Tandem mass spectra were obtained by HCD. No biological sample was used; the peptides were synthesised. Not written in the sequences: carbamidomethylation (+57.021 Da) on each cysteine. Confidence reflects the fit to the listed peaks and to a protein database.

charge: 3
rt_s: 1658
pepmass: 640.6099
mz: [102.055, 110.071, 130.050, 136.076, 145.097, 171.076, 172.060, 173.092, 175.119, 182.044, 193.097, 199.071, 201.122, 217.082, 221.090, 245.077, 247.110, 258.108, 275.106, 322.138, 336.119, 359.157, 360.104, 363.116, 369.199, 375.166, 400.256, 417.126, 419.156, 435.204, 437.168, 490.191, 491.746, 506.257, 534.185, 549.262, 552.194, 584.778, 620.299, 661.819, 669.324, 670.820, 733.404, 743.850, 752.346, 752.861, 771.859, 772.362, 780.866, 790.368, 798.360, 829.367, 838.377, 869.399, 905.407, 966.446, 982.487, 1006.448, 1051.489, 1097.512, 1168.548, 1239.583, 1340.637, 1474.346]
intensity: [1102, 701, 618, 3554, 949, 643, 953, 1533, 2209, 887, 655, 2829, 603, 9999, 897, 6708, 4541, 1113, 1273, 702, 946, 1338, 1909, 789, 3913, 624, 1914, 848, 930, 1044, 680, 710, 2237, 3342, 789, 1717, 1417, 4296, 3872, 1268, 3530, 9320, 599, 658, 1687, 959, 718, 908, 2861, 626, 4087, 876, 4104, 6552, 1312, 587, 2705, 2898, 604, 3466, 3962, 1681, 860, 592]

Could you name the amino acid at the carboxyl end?
Residue: arginine (R).

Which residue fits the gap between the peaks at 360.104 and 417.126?
The gap amounts to 57.022; the matching residue is glycine (G) at residue mass 57.021.

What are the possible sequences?
DEDGYTAADLAEYHGHR - almost certain, 99%

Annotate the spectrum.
{"immonium E": 102.055, "immonium H": 110.071, "immonium Y": 136.076, "int. TA-CO": 145.097, "int. TA": 173.092, "y1": 175.119, "int. GY-CO": 193.097, "a2": 217.082, "int. GY": 221.090, "b2": 245.077, "int. AAD": 258.108, "int. GYT": 322.138, "int. DGY": 336.119, "int. TAAD": 359.157, "b3": 360.104, "y3": 369.199, "b4": 417.126, "y7²⁺": 435.204, "int. DGYT": 437.168, "y8²⁺": 491.746, "y4": 506.257, "y9²⁺": 549.262, "y10²⁺": 584.778, "y11²⁺": 620.299, "y12-H2O²⁺": 661.819, "y5": 669.324, "y12²⁺": 670.820, "y13²⁺": 752.346, "y14-H2O²⁺": 771.859, "y14-H2O²⁺+i": 772.362, "y14²⁺": 780.866, "y6": 798.360, "y15-H2O²⁺": 829.367, "y15²⁺": 838.377, "y7": 869.399, "y8": 982.487, "y9": 1097.512, "y10": 1168.548, "y11": 1239.583, "y12": 1340.637}

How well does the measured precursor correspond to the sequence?
Since the calculated m/z is 640.6100, the error works out to -0.2 ppm.